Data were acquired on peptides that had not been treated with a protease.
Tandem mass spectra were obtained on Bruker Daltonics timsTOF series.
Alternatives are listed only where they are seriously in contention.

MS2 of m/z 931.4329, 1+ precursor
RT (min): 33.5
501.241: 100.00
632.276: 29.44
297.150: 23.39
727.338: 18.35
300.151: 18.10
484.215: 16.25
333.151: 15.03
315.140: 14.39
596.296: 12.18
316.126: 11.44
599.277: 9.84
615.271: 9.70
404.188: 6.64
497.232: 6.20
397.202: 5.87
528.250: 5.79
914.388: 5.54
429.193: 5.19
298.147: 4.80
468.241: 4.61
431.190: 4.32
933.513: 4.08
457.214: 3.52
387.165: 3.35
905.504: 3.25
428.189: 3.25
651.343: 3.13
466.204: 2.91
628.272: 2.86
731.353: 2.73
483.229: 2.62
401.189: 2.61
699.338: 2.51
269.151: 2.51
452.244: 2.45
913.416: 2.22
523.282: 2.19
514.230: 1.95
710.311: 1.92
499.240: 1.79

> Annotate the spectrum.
{"y2 +QW": 333.151, "y3 +A": 404.188, "y4 +P": 501.241, "y5 +M": 632.276, "y6 +V": 731.353, "b3 +AEV": 300.151, "b4 +M": 431.190, "b5 +P": 528.250, "b6 +A": 599.277, "b7 +Q": 727.338, "y2-18": 315.140, "y4-18": 483.229, "y4-17": 484.215, "b7-17": 710.311, "a7": 699.338, "prec-18": 913.416, "prec-17": 914.388, "int. PAQ": 297.150, "int. MPAQ": 428.189}

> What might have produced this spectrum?
AEVMPAQW
How sure: 99%

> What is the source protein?
Glutamine synthetase (GLUL, P15104), residues 195 to 202.

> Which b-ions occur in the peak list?
b3, b4, b5, b6 and b7.